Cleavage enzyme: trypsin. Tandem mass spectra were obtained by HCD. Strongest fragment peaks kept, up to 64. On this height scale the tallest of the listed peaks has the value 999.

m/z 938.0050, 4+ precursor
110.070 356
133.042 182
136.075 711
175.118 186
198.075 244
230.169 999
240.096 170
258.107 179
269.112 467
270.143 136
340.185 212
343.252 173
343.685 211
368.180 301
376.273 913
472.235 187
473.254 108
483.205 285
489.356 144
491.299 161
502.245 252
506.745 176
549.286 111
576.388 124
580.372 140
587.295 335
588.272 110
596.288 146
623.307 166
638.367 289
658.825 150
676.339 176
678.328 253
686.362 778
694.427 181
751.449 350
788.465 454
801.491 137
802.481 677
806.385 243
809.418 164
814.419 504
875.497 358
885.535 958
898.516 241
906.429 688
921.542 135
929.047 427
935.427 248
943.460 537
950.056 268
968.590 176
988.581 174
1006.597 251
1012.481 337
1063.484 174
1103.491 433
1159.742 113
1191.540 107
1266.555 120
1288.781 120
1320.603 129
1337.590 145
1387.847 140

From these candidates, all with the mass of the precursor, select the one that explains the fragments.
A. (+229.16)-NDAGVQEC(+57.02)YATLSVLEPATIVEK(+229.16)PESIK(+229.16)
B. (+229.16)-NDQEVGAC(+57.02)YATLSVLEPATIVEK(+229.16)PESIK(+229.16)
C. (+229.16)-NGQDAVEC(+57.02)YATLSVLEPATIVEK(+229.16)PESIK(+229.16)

The answer is A, (+229.16)-NDAGVQEC(+57.02)YATLSVLEPATIVEK(+229.16)PESIK(+229.16).

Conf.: confident, 99%
Assignments:
- immonium C(cam), 133.042
- immonium Y, 136.075
- tag ion, 230.169
- int(QE-H2O), 240.096
- int(QE), 258.107
- int(PAT), 270.143
- int(LEP), 340.185
- y1, 376.273
- y2, 489.356
- y3, 576.388
- y6++, 580.372
- b4, 587.295
- b5, 686.362
- y8++, 694.427
- y10++, 801.491
- y5, 802.481
- b6, 814.419
- y12++, 885.535
- b7, 943.460
- y13++, 950.056
- y14++, 1006.597
- b8, 1103.491
- y6, 1159.742
- b9, 1266.555
- y7, 1288.781
- b10, 1337.590
- y8, 1387.847